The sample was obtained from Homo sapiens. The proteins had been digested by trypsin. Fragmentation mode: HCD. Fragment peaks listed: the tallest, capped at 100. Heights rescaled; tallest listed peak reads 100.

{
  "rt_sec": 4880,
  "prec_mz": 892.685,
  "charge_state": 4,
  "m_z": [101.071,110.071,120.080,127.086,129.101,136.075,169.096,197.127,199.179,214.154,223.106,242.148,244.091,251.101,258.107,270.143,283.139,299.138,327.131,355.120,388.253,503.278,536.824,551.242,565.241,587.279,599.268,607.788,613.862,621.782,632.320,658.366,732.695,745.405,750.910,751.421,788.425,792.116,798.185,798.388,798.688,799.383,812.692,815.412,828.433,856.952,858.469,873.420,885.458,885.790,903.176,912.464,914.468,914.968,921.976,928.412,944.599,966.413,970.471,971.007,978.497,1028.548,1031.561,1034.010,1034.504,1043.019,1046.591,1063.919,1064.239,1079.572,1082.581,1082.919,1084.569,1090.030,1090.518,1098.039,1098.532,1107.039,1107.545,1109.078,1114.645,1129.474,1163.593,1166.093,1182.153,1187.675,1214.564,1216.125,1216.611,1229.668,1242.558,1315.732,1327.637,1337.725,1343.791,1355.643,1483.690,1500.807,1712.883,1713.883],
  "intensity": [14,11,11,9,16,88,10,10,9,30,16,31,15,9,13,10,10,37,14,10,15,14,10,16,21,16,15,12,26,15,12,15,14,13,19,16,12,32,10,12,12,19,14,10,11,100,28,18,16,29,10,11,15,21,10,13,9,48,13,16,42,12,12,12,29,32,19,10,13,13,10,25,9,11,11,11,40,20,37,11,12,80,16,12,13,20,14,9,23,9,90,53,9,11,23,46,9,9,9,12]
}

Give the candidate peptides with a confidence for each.
SYIDRDSEYLLQENEPDGTLDQKLLEDLQK
Conf.: 99%

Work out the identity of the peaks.
388.253,y3+
503.278,y4+
632.320,y5+
745.405,y6+
1114.645,y9+
1229.668,y10+
1500.807,y13+
750.910,y13++
1712.883,y15+
856.952,y15++
978.497,y17++
1043.019,y18++
1107.039,y19++
1163.593,y20++
251.101,b2+
966.413,b8+
1129.474,b9+
565.241,b9++
1242.558,b10+
621.782,b10++
1355.643,b11+
1483.690,b12+
928.412,b15++
1098.532,b28+++
129.101,y1-H2O+
912.464,y16-H2O++
1034.010,y18-H2O++
1034.504,y18-NH3++
1098.039,y19-H2O++
223.106,a2+
1214.564,a10+
1327.637,a11+
214.154,internal-LQ-CO
242.148,internal-LQ
244.091,internal-EN
258.107,internal-QE
599.268,internal-PDGTLD
101.071,immonium Q
136.075,immonium Y
1107.545,y19++ isotope
1713.883,y15+ isotope

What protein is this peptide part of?
ATP-dependent DNA/RNA helicase DHX36 (DHX36, Q9H2U1), residues 161 to 190.

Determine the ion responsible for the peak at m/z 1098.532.
The peak at m/z 1098.532 is assigned to b28+++, which represents the first 28 residues (SYIDRDSEYLLQENEPDGTLDQKLLEDL), charge 3+.

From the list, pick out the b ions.
b2, b8, b9, b10, b11, b12, b15 and b28.